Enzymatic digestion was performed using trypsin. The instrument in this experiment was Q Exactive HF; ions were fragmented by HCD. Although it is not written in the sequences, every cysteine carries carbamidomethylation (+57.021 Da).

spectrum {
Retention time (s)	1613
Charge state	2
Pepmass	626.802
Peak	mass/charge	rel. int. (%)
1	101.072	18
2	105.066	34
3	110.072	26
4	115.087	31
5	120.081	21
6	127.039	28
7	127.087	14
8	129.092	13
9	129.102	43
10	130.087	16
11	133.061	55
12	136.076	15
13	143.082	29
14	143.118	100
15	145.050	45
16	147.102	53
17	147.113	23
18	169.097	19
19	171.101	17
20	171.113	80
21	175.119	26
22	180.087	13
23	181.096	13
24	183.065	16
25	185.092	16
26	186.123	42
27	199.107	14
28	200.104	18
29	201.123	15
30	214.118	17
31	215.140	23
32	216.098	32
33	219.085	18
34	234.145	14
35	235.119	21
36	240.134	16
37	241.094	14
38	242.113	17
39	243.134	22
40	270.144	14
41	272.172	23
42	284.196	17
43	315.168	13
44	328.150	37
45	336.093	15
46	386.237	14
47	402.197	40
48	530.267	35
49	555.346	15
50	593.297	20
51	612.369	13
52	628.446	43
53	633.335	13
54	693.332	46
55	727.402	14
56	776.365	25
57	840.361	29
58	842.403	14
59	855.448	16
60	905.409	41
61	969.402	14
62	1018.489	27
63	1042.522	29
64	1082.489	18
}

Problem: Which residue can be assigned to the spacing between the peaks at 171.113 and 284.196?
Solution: For a gap of 113.083, the match is leucine or isoleucine (L/I), with residue mass 113.084.

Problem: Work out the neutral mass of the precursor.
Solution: Evaluating 2 × (m/z − 1.00728) gives 1251.589 Da.

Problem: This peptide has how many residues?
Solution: 11 residues long.

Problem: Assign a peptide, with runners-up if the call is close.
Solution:
  AVLEM(+15.99)YGNSPR | near certain

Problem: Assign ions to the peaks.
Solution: 136.076: imm Y; 143.118: a(2)+; 171.113: b(2)+; 175.119: y(1)+; 272.172: y(2)+; 284.196: b(3)+; 530.267: y(5)+; 693.332: y(6)+; 776.365: y(7)-CH4SO+; 840.361: y(7)+; 905.409: y(8)-CH4SO+; 969.402: y(8)+; 1018.489: y(9)-CH4SO+; 1082.489: y(9)+

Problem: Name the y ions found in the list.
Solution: y1, y2, y5, y6, y7, y8 and y9.

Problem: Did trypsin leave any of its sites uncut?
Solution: No missed cleavages.